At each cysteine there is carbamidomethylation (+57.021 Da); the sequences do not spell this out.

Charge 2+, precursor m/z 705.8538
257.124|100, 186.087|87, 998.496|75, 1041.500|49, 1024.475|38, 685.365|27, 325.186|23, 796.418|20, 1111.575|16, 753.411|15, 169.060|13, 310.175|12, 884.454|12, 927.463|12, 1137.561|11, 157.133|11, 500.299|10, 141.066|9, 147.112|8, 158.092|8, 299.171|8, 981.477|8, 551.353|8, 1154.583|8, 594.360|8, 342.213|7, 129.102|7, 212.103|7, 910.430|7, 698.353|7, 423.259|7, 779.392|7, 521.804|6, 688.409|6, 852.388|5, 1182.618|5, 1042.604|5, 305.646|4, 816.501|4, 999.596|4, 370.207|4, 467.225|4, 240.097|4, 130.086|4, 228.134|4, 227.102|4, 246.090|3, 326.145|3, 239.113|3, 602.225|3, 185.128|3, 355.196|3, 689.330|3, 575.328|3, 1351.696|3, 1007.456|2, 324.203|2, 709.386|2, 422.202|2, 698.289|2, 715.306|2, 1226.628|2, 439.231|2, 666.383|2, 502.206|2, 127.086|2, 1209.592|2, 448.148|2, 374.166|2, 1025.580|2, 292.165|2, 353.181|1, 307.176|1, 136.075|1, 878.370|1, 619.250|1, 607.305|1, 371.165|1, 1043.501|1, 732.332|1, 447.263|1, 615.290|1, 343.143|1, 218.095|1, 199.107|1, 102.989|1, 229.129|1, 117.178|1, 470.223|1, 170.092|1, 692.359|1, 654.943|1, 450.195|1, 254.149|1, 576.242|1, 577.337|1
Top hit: ANAINMSDK[Carbamyl]LYK
Conf.: 0.90
Modifications: carbamylation on K9 | Calculated monoisotopic mass: 1409.6973 Da | Precursor mass error: -3.0 ppm | Cleavages seen: 10 of 11 | Source protein: Nebulin (Neb, A0A571BF58) | Taxon: Mus musculus | Residues the ladder does not order: A1-N2
Interpreted peaks: {"y1-H2O": 129.102, "y1-NH3": 130.086, "imm. Y": 136.075, "y1": 147.112, "internal-AI-CO": 157.133, "a2": 158.092, "b2-NH3": 169.060, "internal-AI": 185.128, "b2": 186.087, "internal-NM-CO": 218.095, "internal-IN": 228.134, "a3": 229.129, "b3-H2O": 239.113, "b3-NH3": 240.097, "internal-NM": 246.090, "b3": 257.124, "y2-H2O": 292.165, "internal-NAI": 299.171, "y2": 310.175, "a4": 342.213, "b4-NH3": 353.181, "b4": 370.207, "internal-SDK[Carbamyl]": 374.166, "y3": 423.259, "internal-NMSD": 448.148, "b5-NH3": 467.225, "y4-NH3": 577.337, "y4": 594.360, "b6": 615.290, "y5-NH3": 692.359, "y5": 709.386, "y6-NH3": 779.392, "y6": 796.418, "y7-NH3": 910.430, "y7": 927.463, "y8-NH3": 1024.475, "y8": 1041.500, "y9-NH3": 1137.561, "y9": 1154.583}

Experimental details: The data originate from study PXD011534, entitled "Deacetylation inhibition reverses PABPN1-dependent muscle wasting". The sample is from Mus musculus. Recorded for this sample: genotype: PABPN1 knockdown (shRNA); extract: acetyl-lysine peptide enrichment. enzyme=trypsin. The instrument was Q Exactive.